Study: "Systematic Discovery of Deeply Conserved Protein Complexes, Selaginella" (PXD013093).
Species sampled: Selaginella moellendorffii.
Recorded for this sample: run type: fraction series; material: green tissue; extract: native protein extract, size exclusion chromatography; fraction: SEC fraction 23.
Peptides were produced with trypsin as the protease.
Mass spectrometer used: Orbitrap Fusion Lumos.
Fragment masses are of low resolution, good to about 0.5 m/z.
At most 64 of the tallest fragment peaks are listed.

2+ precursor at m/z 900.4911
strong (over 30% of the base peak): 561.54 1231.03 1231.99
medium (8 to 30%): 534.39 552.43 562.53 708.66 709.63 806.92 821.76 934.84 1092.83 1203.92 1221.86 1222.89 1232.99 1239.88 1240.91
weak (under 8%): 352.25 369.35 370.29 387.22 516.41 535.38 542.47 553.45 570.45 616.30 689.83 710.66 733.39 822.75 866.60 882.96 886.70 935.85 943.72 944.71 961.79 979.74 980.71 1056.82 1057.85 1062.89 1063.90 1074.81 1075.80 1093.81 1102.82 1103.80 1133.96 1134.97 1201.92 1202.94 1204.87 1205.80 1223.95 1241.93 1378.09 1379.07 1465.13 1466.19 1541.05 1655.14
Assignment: STFSFPAQILFPGFLK
Confidence in the match: 0.99
Chemical formula: C90H130N18O21
Calculated monoisotopic mass: 1798.9658 Da
Neutral mass: 1798.968 Da
Assignments:
1231.03  y11
1231.99  y11 isotope
561.54  y5
708.66  y6
821.76  y7
709.63  y6 isotope
1239.88  b11
562.53  y5 isotope
1221.86  b11-H2O
552.43  b5-H2O
934.84  y8
1092.83  b10
806.92  y14^2
1240.91  b11 isotope
689.83  y12^2
822.75  y7 isotope
1074.81  b10-H2O
616.30  y11^2
1093.81  b10 isotope
1378.09  y12
935.85  y8 isotope
1379.07  y12 isotope
1062.89  y9
979.74  b9
1465.13  y13
570.45  b5
1063.90  y9 isotope
1133.96  y10
1466.19  y13 isotope
961.79  b9-H2O
980.71  b9 isotope
866.60  b8
1541.05  b14
1134.97  y10 isotope